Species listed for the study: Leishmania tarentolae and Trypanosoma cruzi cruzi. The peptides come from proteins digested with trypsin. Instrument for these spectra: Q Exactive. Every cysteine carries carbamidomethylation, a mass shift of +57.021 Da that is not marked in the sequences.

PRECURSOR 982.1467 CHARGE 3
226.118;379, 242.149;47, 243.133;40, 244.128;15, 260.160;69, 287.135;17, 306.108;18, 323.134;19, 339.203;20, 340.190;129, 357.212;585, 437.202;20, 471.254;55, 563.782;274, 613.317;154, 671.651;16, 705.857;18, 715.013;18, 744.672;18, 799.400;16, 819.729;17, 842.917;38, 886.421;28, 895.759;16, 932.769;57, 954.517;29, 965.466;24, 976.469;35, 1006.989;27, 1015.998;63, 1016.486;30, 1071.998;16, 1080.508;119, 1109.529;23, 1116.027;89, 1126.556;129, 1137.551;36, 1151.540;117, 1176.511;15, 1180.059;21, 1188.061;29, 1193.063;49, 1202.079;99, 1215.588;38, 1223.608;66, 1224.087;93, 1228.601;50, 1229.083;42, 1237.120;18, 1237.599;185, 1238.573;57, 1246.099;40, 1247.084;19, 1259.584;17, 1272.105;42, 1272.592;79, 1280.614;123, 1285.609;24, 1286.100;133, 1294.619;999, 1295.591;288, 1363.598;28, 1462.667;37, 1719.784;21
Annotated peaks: 226.118 = internal PQ, 242.149 = y2-H2O, 243.133 = y2-NH3, 244.128 = internal AAT, 260.160 = y2, 287.135 = internal TAN, 339.203 = y3-H2O, 340.190 = y3-NH3, 357.212 = y3, 471.254 = y4, 563.782 = b10²⁺, 613.317 = b11²⁺, 799.400 = b15²⁺, 842.917 = b16²⁺, 886.421 = b17²⁺, 954.517 = b8, 965.466 = b19²⁺, 976.469 = precursor-NH3³⁺, 1006.989 = b20-H2O²⁺, 1015.998 = b20²⁺, 1071.998 = b21-NH3²⁺, 1080.508 = b21²⁺, 1109.529 = b10-NH3, 1116.027 = b22²⁺, 1126.556 = b10, 1151.540 = b23²⁺, 1193.063 = b24-H2O²⁺, 1202.079 = b24²⁺, 1228.601 = b25-H2O²⁺, 1229.083 = b25-NH3²⁺, 1237.599 = b25²⁺, 1285.609 = b26-H2O²⁺, 1286.100 = b26-NH3²⁺, 1294.619 = b26²⁺, 1719.784 = y18
Top candidate: RREQAIAEGDVPSSTSSSATEAATANPQL
Assignment confidence: 99%
Runners-up: n/a
Elemental formula: C119H198N38O49
Theoretical neutral mass: 2943.4170 Da
Error: +0.4 ppm
Intensity explained: 76%
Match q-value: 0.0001